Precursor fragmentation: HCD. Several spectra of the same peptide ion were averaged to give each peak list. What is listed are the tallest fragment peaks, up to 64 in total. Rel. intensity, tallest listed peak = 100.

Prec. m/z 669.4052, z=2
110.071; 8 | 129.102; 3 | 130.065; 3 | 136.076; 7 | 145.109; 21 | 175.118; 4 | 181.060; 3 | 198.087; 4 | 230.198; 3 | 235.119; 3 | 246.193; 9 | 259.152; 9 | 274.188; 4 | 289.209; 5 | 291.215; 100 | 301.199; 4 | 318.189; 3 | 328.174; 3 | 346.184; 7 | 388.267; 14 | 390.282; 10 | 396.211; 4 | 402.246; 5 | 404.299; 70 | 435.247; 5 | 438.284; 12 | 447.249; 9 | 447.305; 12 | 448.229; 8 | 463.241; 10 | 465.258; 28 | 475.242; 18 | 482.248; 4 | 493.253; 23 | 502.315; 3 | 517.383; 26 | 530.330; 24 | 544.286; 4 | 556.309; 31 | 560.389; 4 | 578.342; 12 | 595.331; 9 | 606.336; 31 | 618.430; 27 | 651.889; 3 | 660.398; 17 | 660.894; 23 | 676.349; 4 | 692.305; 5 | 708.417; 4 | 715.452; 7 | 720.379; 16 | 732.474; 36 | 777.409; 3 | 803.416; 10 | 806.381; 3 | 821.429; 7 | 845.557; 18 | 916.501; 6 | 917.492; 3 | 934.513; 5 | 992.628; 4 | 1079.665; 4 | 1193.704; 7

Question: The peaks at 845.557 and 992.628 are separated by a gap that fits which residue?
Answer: Taking the difference yields 147.071, in agreement with phenylalanine (F), residue mass 147.068.

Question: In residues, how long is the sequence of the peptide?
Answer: Its length is 9 residues.

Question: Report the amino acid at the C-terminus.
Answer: Lysine, K.

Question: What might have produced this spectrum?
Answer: [iTRAQ4plex]-NSFINTLLK[iTRAQ4plex], probability 0.99

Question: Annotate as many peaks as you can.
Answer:
291.215: y1
404.299: y2
732.474: y5
606.336: b4
465.258: a3
618.430: y4
517.383: y3
660.894: precursor-NH3^2+
493.253: b3
145.109: tag ion
845.557: y6
475.242: b3-H2O
660.398: precursor-H2O^2+
720.379: b5
578.342: a4
803.416: b6-H2O
259.152: b1
346.184: b2
821.429: b6
715.452: y5-NH3
916.501: b7-H2O
934.513: b7
274.188: y1-NH3
1079.665: y8
992.628: y7
917.492: b7-NH3
318.189: a2
328.174: b2-H2O

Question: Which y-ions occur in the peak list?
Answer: y1, y2, y3, y4, y5, y6, y7 and y8.

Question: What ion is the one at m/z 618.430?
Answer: The peak at m/z 618.430 is assigned to y4, which represents the last 4 residues (TLLK), charge 1+.